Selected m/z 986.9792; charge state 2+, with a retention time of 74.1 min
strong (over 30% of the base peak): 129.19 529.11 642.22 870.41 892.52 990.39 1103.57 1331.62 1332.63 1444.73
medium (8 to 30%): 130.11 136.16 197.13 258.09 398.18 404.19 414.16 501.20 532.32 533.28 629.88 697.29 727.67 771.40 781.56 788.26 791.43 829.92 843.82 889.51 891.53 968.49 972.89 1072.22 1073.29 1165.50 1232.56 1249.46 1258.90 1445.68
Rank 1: DEFHIVEIVTQEEGAEK
Certainty: 99%
Mods: none | Formula: C86H133N21O32 | Theoretical neutral mass: 1971.9426 Da | Precursor error: +0.7 ppm | Matched intensity: 63% | Protein: Nucleoplasmin (npm2.L, Q6GQG6) | Location: 58-74 | Observed mass: 1971.944 Da
Assignments: 529.11 -> b_4; 1331.62 -> y_12; 642.22 -> b_5; 990.39 -> y_9; 1444.73 -> y_13; 1332.63 -> y_12 isotope; 129.19 -> y_1-H2O; 1103.57 -> y_10; 870.41 -> b_7; 791.43 -> y_14 2+; 501.20 -> a_4; 1232.56 -> y_11; 533.28 -> y_5; 1445.68 -> y_13 isotope; 258.09 -> y_2-H2O; 404.19 -> y_4; 1165.50 -> b_10-H2O; 891.53 -> y_8

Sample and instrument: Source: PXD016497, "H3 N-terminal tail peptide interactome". Species: Xenopus laevis. Sample conditions: material: egg extract; extract: biotinylated H3.3 N-terminal tail peptide pull-down, streptavidin beads. Proteins were proteolysed with trypsin. Acquisition details: instrument Orbitrap Fusion, fragmentation HCD. Fragments were measured at unit resolution, so match them within 0.5 m/z.